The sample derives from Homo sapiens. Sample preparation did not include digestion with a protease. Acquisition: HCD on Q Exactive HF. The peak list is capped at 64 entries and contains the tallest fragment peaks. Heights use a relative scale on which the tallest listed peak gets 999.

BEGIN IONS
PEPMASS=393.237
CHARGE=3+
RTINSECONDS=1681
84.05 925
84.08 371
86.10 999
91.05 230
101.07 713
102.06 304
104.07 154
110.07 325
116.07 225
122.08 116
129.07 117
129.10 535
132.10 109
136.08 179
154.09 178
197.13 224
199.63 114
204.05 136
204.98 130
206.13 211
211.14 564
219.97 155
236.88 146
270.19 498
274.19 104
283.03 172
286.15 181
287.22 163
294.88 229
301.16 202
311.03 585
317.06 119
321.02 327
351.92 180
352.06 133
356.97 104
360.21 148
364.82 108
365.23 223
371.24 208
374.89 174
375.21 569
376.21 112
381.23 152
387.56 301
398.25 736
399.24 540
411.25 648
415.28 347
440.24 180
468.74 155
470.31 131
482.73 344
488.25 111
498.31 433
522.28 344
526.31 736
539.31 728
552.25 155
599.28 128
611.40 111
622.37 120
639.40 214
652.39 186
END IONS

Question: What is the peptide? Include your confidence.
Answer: RLQQLQHRV
Estimated probability: 99%
Alternative assignments: none

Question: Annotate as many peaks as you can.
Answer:
ion	m/z
imm(Q-NH3)	84.05
imm(L/I)	86.10
imm(Q)	101.07
imm(H)	110.07
b3^2+	199.63
y3^2+	206.13
b2	270.19
y2	274.19
b3-NH3	381.23
precursor-NH3^3+	387.56
b3	398.25
y3	411.25
y4-NH3	522.28
b4	526.31
y4	539.31
a5	611.40
b5-NH3	622.37
b5	639.40
y5	652.39